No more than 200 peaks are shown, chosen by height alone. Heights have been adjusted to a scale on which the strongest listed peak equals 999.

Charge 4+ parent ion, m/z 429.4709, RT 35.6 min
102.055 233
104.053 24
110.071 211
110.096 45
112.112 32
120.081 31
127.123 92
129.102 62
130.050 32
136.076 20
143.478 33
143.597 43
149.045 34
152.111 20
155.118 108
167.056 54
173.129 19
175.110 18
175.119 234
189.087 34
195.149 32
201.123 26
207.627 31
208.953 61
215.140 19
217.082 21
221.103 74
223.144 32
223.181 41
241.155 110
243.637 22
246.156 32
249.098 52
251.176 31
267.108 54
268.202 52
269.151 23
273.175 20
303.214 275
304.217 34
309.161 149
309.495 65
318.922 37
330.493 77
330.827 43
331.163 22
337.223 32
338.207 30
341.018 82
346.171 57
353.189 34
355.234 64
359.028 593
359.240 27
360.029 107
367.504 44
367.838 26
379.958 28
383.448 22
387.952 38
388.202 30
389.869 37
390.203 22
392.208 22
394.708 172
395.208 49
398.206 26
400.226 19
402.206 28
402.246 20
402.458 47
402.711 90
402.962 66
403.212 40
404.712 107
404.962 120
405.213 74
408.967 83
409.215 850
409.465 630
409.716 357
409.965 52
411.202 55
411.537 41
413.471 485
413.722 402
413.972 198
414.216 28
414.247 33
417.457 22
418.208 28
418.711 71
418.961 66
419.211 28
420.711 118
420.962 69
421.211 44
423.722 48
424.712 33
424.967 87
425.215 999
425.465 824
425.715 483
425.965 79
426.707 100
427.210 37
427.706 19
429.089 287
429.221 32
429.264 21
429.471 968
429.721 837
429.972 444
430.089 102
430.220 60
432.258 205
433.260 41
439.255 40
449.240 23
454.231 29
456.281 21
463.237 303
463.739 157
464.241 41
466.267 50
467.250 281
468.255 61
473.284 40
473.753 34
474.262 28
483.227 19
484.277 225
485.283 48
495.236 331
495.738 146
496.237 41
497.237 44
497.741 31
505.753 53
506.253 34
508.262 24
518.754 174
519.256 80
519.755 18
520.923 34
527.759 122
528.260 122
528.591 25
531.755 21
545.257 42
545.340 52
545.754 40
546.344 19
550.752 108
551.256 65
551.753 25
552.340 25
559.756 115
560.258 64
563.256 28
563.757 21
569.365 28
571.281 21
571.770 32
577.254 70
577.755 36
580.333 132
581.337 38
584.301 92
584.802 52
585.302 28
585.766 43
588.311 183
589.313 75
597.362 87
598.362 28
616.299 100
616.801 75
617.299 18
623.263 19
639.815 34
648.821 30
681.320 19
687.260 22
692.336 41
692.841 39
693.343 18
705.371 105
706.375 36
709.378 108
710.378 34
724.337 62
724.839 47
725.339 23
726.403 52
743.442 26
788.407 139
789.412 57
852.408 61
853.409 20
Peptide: [Delta:H(2)C(2)]-KLSELEHM[Oxidation]C[Carbamidomethyl]LEKR
Probability: 85%
Cleavages seen: 12 of 12
Protein's organism: Caenorhabditis elegans
Residues the ladder does not order: none
Marked peaks: {"425.215": "prec-NH3++++", "429.471": "prec++++", "429.721": "prec++++ isotope", "425.465": "prec-NH3++++ isotope", "413.471": "prec-CH4SO++++", "425.715": "prec-NH3++++ 2nd isotope", "429.972": "prec++++ 2nd isotope", "413.722": "prec-CH4SO++++ isotope", "495.236": "y7++", "463.237": "y7-CH4SO++", "467.250": "b4-NH3", "303.214": "y2", "175.119": "y1", "102.055": "immonium E", "484.277": "b4", "110.071": "immonium H", "432.258": "y3", "413.972": "prec-CH4SO++++ 2nd isotope", "394.708": "y6-CH4SO++", "463.739": "y7-CH4SO++ isotope", "495.738": "y7++ isotope", "788.407": "y6-CH4SO", "580.333": "b5-NH3", "527.759": "y8-CH4SO++", "528.260": "y8-CH4SO++ isotope", "559.756": "y8++", "155.118": "b1", "709.378": "b6-NH3", "550.752": "y8-H2O++", "705.371": "y5", "616.299": "y9++", "426.707": "y6++", "584.301": "y9-CH4SO++", "127.123": "a1", "597.362": "b5", "424.967": "prec-H2O++++", "425.965": "prec-NH3++++ 3rd isotope", "330.493": "y7+++", "616.801": "y9++ isotope", "577.254": "b9-NH3++", "551.256": "y8-H2O++ isotope", "560.258": "y8++ isotope", "355.234": "b3", "724.337": "y11++", "852.408": "y6", "468.255": "b4-NH3 isotope", "430.220": "prec++++ 3rd isotope", "789.412": "y6-CH4SO isotope", "411.202": "y9+++", "505.753": "b8++", "545.340": "y4", "726.403": "b6", "268.202": "b2", "584.802": "y9-CH4SO++ isotope", "466.267": "b4-H2O", "395.208": "y6-CH4SO++ isotope", "423.722": "b7-NH3++", "485.283": "b4 isotope", "724.839": "y11++ isotope", "497.237": "b8-NH3++", "330.827": "y7+++ isotope", "585.766": "b9++", "143.597": "y2-NH3++", "464.241": "y7-CH4SO++ 2nd isotope", "692.336": "y11-CH4SO++", "411.537": "y9+++ isotope", "496.237": "y7++ 2nd isotope", "433.260": "y3 isotope", "692.841": "y11-CH4SO++ isotope", "581.337": "b5-NH3 isotope", "427.210": "y6++ isotope", "706.375": "y5 isotope", "577.755": "b9-NH3++ isotope", "304.217": "y2 isotope", "710.378": "b6-NH3 isotope", "520.923": "y12+++", "506.253": "b8++ isotope", "353.189": "y5++", "414.247": "y3-H2O", "337.223": "b3-H2O", "207.627": "y3-H2O++", "251.176": "b2-NH3", "497.741": "b8-NH3++ isotope", "338.207": "b3-NH3", "585.302": "y9-CH4SO++ 2nd isotope", "598.362": "b5 isotope", "569.365": "a5", "551.753": "y8-H2O++ 2nd isotope", "104.053": "immonium M", "725.339": "y11++ 2nd isotope", "331.163": "y7+++ 2nd isotope", "456.281": "a4", "853.409": "y6 isotope", "273.175": "y4++", "152.111": "y2++", "546.344": "y4 isotope", "483.227": "y11+++", "617.299": "y9++ 2nd isotope", "693.343": "y11-CH4SO++ 2nd isotope"}

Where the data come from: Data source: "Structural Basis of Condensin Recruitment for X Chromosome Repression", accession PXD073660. Organism(s): Caenorhabditis elegans. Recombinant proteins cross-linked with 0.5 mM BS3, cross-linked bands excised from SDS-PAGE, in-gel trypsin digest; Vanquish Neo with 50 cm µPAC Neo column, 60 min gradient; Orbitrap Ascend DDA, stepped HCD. Conditions of this sample: treatment: BS3 cross-linking; dose: 0.5 mM BS3; extract: in-gel trypsin digest of cross-linked bands. Enzyme used for proteolysis: trypsin. The spectra were recorded on Orbitrap Ascend.